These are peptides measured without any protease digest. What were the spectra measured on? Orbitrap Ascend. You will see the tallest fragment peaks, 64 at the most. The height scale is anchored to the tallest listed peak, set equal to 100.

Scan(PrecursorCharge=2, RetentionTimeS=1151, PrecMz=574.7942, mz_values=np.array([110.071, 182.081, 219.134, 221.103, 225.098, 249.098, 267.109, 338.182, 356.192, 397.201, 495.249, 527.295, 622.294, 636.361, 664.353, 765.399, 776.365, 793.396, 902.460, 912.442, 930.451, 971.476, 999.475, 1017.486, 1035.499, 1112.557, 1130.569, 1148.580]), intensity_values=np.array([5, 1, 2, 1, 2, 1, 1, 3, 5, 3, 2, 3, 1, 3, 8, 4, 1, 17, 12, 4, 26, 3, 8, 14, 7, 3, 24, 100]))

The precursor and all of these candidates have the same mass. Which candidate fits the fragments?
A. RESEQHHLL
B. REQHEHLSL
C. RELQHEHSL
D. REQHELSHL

C (RELQHEHSL).

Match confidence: very strong
Annotation: {"imm H": 110.071, "y2": 219.134, "y3-H2O": 338.182, "y3": 356.192, "b6^2": 397.201, "b4": 527.295, "y5": 622.294, "a5": 636.361, "b5": 664.353, "a6": 765.399, "b6-NH3": 776.365, "b6": 793.396, "a7": 902.460, "b7-H2O": 912.442, "b7": 930.451, "b8-H2O": 999.475, "b8": 1017.486, "prec": 1148.580}